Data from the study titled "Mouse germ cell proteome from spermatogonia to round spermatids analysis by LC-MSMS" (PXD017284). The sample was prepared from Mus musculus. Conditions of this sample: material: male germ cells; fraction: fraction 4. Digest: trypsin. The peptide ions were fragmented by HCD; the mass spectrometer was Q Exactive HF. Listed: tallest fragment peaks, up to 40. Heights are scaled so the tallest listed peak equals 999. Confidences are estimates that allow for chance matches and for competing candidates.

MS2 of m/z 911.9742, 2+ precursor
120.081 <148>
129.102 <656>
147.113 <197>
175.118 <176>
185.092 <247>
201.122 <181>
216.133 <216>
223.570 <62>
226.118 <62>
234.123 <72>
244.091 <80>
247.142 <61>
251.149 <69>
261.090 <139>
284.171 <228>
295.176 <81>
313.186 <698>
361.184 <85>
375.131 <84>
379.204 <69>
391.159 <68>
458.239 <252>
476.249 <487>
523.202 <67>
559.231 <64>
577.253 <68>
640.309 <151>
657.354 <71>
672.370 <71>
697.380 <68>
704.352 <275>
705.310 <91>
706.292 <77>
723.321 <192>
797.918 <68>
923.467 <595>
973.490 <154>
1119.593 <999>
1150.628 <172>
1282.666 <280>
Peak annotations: {"y1-H2O": 129.102, "y1": 147.113, "a2": 201.122, "y2": 284.171, "int PSK-H2O": 295.176, "int PSK": 313.186, "int PSKY": 476.249, "int PENWL": 640.309, "int PSKYPV": 672.370, "y5": 697.380, "b6": 704.352, "y13²⁺": 797.918, "y7": 923.467, "y9": 1119.593, "y10": 1282.666}
Suggested sequence: LDPSKYPVPENWLHK (confident)
Modified residues: none
Formula: C86H127N21O23
Calculated monoisotopic mass: 1821.9414 Da
Precursor error: -4.1 ppm
Source protein: Flap endonuclease 1 (Fen1, P39749)
Precursor neutral mass: 1821.934 Da
Residues the ladder does not order: L1-D2, P3-K5, P7-V8, P9-E10, N11-L13